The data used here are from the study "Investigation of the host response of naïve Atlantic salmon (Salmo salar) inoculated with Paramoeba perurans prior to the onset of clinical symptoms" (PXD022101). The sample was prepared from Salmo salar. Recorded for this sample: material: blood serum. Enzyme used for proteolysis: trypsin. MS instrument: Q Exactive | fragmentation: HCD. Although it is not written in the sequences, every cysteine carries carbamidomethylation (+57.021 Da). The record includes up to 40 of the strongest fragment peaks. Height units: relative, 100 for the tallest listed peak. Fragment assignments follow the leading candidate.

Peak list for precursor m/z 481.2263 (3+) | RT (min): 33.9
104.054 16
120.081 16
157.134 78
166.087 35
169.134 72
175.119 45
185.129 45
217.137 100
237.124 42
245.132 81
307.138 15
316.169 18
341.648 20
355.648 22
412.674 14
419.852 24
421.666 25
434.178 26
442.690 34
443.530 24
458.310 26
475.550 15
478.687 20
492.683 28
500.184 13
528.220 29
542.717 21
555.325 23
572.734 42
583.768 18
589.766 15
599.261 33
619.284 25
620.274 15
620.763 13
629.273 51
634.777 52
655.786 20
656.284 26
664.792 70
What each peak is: 175.119 -> y1 +R, 458.310 -> y4 +VLA, 572.734 -> y9^2, 629.273 -> y10^2 +I, 419.852 -> y10^3, 664.792 -> y11^2 +A, 443.530 -> y11^3, 185.129 -> b2 +LA, 555.325 -> y5-17, 620.274 -> y10-18^2, 620.763 -> y10-17^2, 655.786 -> y11-18^2, 656.284 -> y11-17^2, 157.134 -> a2, 475.550 -> parent-17^3, 316.169 -> int(AIM), 104.054 -> imm(M)
Putative IDs:
  LAIMENCNVLAR with a potassium ion in place of a proton (+37.956 Da); the site is not settled (confidence 0.40)
  something unlisted (confidence 0.60)